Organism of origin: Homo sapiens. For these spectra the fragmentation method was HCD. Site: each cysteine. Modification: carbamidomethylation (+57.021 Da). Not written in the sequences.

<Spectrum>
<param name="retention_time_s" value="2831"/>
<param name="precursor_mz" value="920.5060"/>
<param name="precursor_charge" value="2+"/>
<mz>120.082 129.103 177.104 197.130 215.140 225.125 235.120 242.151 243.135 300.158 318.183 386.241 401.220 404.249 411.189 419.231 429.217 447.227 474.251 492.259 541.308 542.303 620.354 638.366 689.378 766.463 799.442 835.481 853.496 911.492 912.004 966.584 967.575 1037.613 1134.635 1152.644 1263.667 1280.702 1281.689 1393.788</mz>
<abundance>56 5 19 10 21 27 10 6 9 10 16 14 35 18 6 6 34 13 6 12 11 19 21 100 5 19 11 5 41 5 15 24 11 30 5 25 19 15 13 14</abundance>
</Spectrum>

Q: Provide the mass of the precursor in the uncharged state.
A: In daltons, 1838.997, from (m/z − 1.00728) × 2.

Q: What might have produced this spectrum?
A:
1) EIGFLQDALSKPHGTVK (confidence 99%)

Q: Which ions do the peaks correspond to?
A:
  120.082 immonium F
  129.103 y1-18
  215.140 a2
  225.125 b2-18
  235.120 int PH
  242.151 int LQ
  243.135 b2
  300.158 b3
  318.183 int IGF
  386.241 y4-18
  404.249 y4
  419.231 a4
  429.217 b4-18
  447.227 b4
  492.259 int PHGTV
  541.308 y5
  542.303 b5-18
  620.354 y6-18
  638.366 y6
  766.463 y7
  799.442 y15^2+
  835.481 y8-18
  853.496 y8
  911.492 p-18^2+
  912.004 p-17^2+
  966.584 y9
  1037.613 y10
  1134.635 y11-18
  1152.644 y11
  1263.667 y12-17
  1280.702 y12
  1281.689 b12-18
  1393.788 y13